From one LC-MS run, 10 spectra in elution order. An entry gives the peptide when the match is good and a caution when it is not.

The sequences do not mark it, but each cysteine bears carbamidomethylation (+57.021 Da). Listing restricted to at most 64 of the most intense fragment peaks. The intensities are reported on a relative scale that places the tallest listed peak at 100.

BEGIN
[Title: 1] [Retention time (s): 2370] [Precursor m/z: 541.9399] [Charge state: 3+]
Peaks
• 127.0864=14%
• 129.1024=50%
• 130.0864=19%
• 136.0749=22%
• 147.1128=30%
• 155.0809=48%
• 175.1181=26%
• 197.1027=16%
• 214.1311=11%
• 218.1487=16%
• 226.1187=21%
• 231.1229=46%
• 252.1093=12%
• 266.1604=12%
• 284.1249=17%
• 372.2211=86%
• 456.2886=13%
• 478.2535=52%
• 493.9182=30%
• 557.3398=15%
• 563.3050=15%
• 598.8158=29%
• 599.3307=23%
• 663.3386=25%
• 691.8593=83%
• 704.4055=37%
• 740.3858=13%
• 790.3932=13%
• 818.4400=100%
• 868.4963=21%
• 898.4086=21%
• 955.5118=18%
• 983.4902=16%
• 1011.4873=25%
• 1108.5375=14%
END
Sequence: GSPGEAGRP(ox)GEAGLPGAK [doubtful]
Observed mass: 1622.798 Da
Annotated peaks:
y1-H2O: 129.1024
y1-NH3: 130.0864
y1: 147.1128
y2: 218.1487
internal-PGA: 226.1187
internal-PGE: 284.1249
y4: 372.2211
y16(3+): 493.9182
y12(2+): 563.3050
y13(2+): 598.8158
y14(2+): 663.3386
y15(2+): 691.8593
y16(2+): 740.3858

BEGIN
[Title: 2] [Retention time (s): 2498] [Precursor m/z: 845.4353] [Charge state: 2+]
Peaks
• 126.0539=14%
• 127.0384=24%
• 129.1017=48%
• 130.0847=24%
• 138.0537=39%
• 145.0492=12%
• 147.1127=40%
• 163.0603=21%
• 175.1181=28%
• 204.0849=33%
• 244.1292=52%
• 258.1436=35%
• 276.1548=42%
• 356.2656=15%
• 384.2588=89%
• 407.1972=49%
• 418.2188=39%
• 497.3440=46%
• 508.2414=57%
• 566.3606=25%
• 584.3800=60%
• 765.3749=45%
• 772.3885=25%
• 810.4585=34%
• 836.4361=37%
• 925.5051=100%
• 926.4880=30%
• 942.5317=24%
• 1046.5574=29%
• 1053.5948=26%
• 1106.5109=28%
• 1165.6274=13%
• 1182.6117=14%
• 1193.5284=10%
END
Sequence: LGGK(me2)LSPEDKETMEK [fairly confident]
From protein: Endoplasmic reticulum chaperone BiP (Hspa5, P06761) | Organism: Rattus norvegicus | Observed mass: 1688.856 Da
Annotated peaks:
y1-H2O: 129.1017
y1-NH3: 130.0847
y1: 147.1127
internal-DK: 244.1292
y2-H2O: 258.1436
y2: 276.1548
a4: 356.2656
b4: 384.2588
y3: 407.1972
b5: 497.3440
y4: 508.2414
b6-H2O: 566.3606
b6: 584.3800
y6: 765.3749
b14(2+): 772.3885
b8: 810.4585
precursor-H2O(2+): 836.4361
b9: 925.5051
b10: 1053.5948
y9: 1106.5109
b11-NH3: 1165.6274
y10: 1193.5284

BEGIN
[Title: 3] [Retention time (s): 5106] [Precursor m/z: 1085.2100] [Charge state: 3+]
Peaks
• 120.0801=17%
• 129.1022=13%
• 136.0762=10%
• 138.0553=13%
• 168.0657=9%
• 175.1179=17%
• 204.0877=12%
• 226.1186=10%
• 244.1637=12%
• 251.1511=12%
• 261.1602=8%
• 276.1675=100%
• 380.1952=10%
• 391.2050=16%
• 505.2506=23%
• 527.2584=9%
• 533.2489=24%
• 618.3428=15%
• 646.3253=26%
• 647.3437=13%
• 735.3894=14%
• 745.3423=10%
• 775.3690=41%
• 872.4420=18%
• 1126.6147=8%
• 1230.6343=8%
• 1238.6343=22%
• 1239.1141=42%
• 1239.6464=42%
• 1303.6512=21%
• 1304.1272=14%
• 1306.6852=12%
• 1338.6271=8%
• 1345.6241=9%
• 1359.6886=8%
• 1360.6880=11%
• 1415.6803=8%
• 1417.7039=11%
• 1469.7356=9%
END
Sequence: FTFHLEPQVQAAQVADIPAASQRPEQDTR with an M+3 precursor [doubtful]; alternatively FTFHLEPQVQAAQVADIPAASQ(deam)RPEQDTR with an M+2 precursor [doubtful]; alternatively FTFHLEPQVQAAQ(deam)VADIPAASQRPEQDTR with an M+2 precursor [doubtful]; alternatively FTFHLEPQVQ(deam)AAQVADIPAASQRPEQDTR with an M+2 precursor [doubtful]
Either deamidation, or the instrument picked a heavier isotope.
Observed mass: 3252.608 Da (M+3 peak)
Annotated peaks, taking the likeliest candidate:
immonium F: 120.0801
y1: 175.1179
internal-PQ: 226.1186
internal-HL: 251.1511
y2: 276.1675
a4: 505.2506
internal-FHLE: 527.2584
b4: 533.2489
b5: 646.3253
y6: 745.3423
b6: 775.3690
b7: 872.4420
y23(2+): 1238.6343
y12-NH3: 1338.6271
y25(2+): 1359.6886

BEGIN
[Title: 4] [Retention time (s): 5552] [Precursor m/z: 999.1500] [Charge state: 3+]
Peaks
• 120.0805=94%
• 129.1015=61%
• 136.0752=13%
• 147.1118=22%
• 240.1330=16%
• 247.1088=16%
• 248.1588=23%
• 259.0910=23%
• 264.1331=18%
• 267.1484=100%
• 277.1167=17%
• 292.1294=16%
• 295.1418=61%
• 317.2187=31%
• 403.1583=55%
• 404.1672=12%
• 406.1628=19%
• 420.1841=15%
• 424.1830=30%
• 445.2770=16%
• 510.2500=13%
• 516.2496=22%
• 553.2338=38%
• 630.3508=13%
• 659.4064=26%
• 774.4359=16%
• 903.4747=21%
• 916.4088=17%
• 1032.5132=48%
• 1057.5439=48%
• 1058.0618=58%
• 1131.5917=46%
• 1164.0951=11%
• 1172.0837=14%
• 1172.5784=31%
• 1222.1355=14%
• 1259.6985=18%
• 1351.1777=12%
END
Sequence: FFEEVN(deam)DPAKNDSLEKVEEDTLQGLK [tentative]; alternatively FFEEVNDPAKN(deam)DSLEKVEEDTLQGLK [doubtful]; alternatively FFEEVNDPAKNDSLEKVEEDTLQGLK with an M+1 precursor [doubtful]
From protein: Very long-chain specific acyl-CoA dehydrogenase, mitochondrial (Acadvl, P45953) | Organism: Rattus norvegicus | Observed mass: 2994.428 Da
Annotated peaks, taking the likeliest candidate:
immonium F: 120.0805
y1-H2O: 129.1015
y1: 147.1118
internal-EE: 259.0910
a2: 267.1484
internal-FE: 277.1167
b2: 295.1418
y3: 317.2187
internal-FEE: 406.1628
b3: 424.1830
y4: 445.2770
b4: 553.2338
y11(2+): 630.3508
y6: 659.4064
y7: 774.4359
y8: 903.4747
y9: 1032.5132
y19(2+): 1057.5439
y10: 1131.5917
y21(2+): 1172.5784
y22(2+): 1222.1355
y11: 1259.6985
y24(2+): 1351.1777

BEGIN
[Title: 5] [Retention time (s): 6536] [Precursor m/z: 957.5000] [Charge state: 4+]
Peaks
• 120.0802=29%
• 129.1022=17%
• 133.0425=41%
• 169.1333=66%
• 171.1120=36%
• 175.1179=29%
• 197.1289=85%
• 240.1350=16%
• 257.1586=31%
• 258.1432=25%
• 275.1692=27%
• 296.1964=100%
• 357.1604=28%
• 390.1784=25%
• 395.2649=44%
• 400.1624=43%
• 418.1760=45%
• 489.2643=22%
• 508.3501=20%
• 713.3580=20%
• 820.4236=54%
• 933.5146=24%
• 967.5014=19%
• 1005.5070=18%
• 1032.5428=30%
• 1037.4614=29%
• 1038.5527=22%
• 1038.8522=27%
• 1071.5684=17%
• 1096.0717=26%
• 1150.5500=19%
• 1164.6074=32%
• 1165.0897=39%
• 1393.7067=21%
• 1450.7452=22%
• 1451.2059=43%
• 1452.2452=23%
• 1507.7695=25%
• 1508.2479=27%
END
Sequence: LGSCPVVVLNGESAIHQALVQQGGVFADRPPFASFR with an M+3 precursor [tentative]; alternatively LGSCPVVVLN(deam)GESAIHQALVQQGGVFADRPPFASFR with an M+2 precursor [doubtful]
Either deamidation, or the instrument picked a heavier isotope.
Observed mass: 3825.971 Da (M+3 peak)
Annotated peaks, taking the likeliest candidate:
immonium F: 120.0802
immonium C(cam): 133.0425
b2: 171.1120
y1: 175.1179
b3-H2O: 240.1350
b3: 258.1432
internal-PVV: 296.1964
a4: 390.1784
internal-PVVV: 395.2649
b4-H2O: 400.1624
b4: 418.1760
y8(2+): 489.2643
internal-PVVVL: 508.3501
b7: 713.3580
y20(2+): 1096.0717
y21(2+): 1164.6074

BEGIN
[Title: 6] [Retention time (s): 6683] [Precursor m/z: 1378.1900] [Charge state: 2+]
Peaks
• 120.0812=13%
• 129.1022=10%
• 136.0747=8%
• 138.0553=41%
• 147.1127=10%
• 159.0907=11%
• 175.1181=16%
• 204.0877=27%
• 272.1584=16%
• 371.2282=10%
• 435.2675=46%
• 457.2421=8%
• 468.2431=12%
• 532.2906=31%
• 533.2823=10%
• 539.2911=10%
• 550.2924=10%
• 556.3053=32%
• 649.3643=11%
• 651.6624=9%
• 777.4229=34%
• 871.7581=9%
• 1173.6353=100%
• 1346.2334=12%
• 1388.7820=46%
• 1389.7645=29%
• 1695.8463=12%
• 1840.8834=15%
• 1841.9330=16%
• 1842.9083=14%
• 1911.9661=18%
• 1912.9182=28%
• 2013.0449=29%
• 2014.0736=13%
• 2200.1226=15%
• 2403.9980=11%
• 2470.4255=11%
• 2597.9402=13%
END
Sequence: TGIVNAWTASSYDSKPWIQVDFLR with an M+1 precursor [fairly confident]
From protein: Lactadherin (Mfge8, P70490) | Organism: Rattus norvegicus | Observed mass: 2754.365 Da (M+1 peak)
Annotated peaks:
immonium F: 120.0812
immonium Y: 136.0747
immonium W: 159.0907
y1: 175.1181
b3: 272.1584
b4: 371.2282
y3: 435.2675
b5-NH3: 468.2431
y4-H2O: 532.2906
y4: 550.2924
b6: 556.3053
y5: 649.3643
y6: 777.4229
y9: 1173.6353
y11: 1388.7820
y16: 1911.9661

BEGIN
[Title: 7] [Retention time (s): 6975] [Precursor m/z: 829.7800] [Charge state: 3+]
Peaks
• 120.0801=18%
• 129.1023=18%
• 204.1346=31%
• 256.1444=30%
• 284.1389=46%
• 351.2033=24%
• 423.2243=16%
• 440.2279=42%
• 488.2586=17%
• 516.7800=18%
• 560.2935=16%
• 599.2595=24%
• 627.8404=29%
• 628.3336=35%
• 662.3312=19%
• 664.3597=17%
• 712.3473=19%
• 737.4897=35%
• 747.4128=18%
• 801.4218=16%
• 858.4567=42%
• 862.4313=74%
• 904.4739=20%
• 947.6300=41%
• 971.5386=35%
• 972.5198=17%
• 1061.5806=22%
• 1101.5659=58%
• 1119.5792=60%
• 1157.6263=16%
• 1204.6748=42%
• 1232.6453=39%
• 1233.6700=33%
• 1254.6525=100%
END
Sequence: RPGEPPLDLGSIPWLGHALEFGK with an M+1 precursor [confident]
Observed mass: 2486.318 Da (M+1 peak)
Annotated peaks:
immonium F: 120.0801
y1-H2O: 129.1023
y2: 204.1346
internal-PW-CO: 256.1444
internal-PW: 284.1389
y3: 351.2033
internal-PPLD: 423.2243
b4: 440.2279
b9(2+): 488.2586
b10(2+): 516.7800
b11(2+): 560.2935
y11(2+): 627.8404
y6: 664.3597
b7: 747.4128
y7: 801.4218
y8: 858.4567
b8: 862.4313
y9: 971.5386
b11-H2O: 1101.5659
b11: 1119.5792
y10: 1157.6263
a12: 1204.6748
b12: 1232.6453
y11: 1254.6525

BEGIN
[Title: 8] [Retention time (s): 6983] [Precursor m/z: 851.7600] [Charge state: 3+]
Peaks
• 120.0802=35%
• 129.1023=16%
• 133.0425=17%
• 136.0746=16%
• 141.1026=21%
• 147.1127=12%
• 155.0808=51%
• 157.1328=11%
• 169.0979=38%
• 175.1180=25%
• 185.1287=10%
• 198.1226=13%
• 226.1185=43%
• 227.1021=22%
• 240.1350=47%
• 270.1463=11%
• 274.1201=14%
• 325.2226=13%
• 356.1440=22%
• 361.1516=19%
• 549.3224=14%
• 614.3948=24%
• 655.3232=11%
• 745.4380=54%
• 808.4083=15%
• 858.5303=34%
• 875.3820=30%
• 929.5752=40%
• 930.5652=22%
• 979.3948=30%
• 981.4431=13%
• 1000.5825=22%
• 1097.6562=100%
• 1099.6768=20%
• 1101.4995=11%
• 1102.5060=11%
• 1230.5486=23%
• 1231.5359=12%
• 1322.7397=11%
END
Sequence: LAGTGLCSDPEEPGAPAAIMVNLLR with an M+1 precursor [fairly confident]
From protein: NLR family member X1 (Nlrx1, Q5FVQ8) | Organism: Rattus norvegicus | Observed mass: 2552.258 Da (M+1 peak)
Annotated peaks:
immonium C(cam): 133.0425
internal-AP-CO: 141.1026
internal-PG: 155.0808
a2: 157.1328
internal-AP: 169.0979
y1: 175.1180
b2: 185.1287
internal-PGA: 226.1185
internal-PE: 227.1021
internal-APA: 240.1350
internal-LC: 274.1201
internal-PEE: 356.1440
internal-LCS: 361.1516
y10(2+): 549.3224
y5: 614.3948
b7-H2O: 655.3232
y6: 745.4380
y7: 858.5303
b9: 875.3820
y8: 929.5752
y9: 1000.5825
y10: 1097.6562
b11: 1101.4995
b11 iso1: 1102.5060
b12: 1230.5486
y13: 1322.7397

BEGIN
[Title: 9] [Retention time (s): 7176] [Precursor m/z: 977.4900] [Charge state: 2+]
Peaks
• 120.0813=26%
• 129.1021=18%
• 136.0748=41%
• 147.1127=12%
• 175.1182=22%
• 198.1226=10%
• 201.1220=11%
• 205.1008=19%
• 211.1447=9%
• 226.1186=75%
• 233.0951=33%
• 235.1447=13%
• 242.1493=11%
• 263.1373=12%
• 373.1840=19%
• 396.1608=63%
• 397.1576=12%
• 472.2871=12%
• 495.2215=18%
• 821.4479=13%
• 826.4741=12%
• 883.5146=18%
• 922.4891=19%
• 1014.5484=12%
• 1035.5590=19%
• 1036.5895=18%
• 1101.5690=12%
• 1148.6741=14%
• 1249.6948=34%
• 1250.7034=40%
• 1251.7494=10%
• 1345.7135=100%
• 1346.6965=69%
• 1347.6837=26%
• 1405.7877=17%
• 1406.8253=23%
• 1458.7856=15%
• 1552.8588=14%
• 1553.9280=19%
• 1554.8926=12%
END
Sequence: TMYVLPFSMGPLGSPLSR with an M+1 precursor [fairly confident]
Observed mass: 1952.965 Da (M+1 peak)
Annotated peaks:
immonium F: 120.0813
immonium Y: 136.0748
y1: 175.1182
internal-LS: 201.1220
a2: 205.1008
internal-LP: 211.1447
b2: 233.0951
internal-YV-CO: 235.1447
internal-YV: 263.1373
b3: 396.1608
y4: 472.2871
b4: 495.2215
y8: 826.4741
y9: 883.5146
y10: 1014.5484
y11: 1101.5690
y13: 1345.7135
y14: 1458.7856

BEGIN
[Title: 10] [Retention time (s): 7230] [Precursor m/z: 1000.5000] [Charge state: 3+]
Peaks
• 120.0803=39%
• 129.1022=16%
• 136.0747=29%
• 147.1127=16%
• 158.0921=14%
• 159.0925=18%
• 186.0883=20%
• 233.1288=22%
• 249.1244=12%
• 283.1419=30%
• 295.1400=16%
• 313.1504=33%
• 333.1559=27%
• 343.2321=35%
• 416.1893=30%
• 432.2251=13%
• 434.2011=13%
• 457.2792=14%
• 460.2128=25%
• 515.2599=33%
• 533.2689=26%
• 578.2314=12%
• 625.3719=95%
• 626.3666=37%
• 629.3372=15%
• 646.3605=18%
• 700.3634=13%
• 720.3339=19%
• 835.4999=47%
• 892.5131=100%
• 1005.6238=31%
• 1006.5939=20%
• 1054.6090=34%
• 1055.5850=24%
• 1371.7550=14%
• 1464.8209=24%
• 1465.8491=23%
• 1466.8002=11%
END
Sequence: NAFTVLAMM(ox)DYPYPTNFLGPLPANPVK with an M+2 precursor [tentative]; alternatively NAFTVLAM(ox)MDYPYPTNFLGPLPANPVK with an M+2 precursor [doubtful]; alternatively NAFTVLAMMDYP(ox)YPTNFLGPLPANPVK with an M+2 precursor [doubtful]
Too few site-determining ions to place the modification firmly.
From protein: Dipeptidyl peptidase 2 (Dpp7, Q9EPB1) | Organism: Rattus norvegicus | Observed mass: 2998.478 Da (M+2 peak)
Annotated peaks, taking the likeliest candidate:
immonium F: 120.0803
y1-H2O: 129.1022
immonium Y: 136.0747
y1: 147.1127
a2: 158.0921
b2: 186.0883
internal-FT: 249.1244
internal-PAN: 283.1419
internal-PTN-H2O: 295.1400
internal-PTN: 313.1504
b3: 333.1559
y3: 343.2321
b4-H2O: 416.1893
internal-NFLG: 432.2251
b4: 434.2011
y4: 457.2792
b5-H2O: 515.2599
b5: 533.2689
y6: 625.3719
b6-NH3: 629.3372
b6: 646.3605
b7-NH3: 700.3634
internal-PYPTNF: 720.3339
y8: 835.4999
y9: 892.5131
y10: 1005.6238
y14: 1464.8209

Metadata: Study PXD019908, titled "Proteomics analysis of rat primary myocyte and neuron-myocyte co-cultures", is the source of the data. organism=Rattus norvegicus. The study asks how sympathetic neurons affect cardiomyocyte network dynamics and conduction, using neonatal rat cardiomyocyte monocultures and sympathetic stellate neuron–cardiomyocyte co-cultures. Label-free proteomics compared co-cultures with myocyte monocultures. Only the co-culture runs are in this set. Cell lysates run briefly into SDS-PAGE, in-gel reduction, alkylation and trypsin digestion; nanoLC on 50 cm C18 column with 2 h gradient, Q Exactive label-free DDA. Cleaved with trypsin. MS used: Q Exactive.